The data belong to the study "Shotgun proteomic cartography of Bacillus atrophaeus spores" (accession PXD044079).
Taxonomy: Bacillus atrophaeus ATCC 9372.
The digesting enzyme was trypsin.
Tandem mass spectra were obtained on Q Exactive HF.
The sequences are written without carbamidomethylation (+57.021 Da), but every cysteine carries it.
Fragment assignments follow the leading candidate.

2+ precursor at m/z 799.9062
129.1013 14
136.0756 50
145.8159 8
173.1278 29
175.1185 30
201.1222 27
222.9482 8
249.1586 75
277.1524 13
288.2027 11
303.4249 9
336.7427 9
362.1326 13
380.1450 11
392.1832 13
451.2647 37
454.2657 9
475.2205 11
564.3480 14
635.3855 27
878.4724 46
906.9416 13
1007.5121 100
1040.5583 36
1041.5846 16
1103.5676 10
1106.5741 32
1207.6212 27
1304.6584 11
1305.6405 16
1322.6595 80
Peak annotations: 1007.5121 = y8; 1322.6595 = y11; 249.1586 = a2; 136.0756 = imm Y; 878.4724 = y7; 451.2647 = y3; 1106.5741 = y9; 175.1185 = y1; 173.1278 = int. TV-CO; 201.1222 = int. TV; 635.3855 = y5; 1207.6212 = y10; 1305.6405 = y11-NH3; 564.3480 = y4; 392.1832 = b3; 362.1326 = int. YDT-H2O; 277.1524 = b2; 380.1450 = int. YDT; 475.2205 = b4-H2O; 1304.6584 = y11-H2O; 288.2027 = y2
Proposed peptide: IYDTVENEAIYIR
Conf.: 99%
Modified residues: none | Molecular formula: C72H111N17O24 | Error: -0.6 ppm | Share of listed intensity explained: 84% | Bonds covered: 10 of 12 | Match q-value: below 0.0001 | Protein match: Uncharacterized protein (BATR1942_03655, A0ABM5LV06) | Order taken from the database: I1-Y2, N7-E8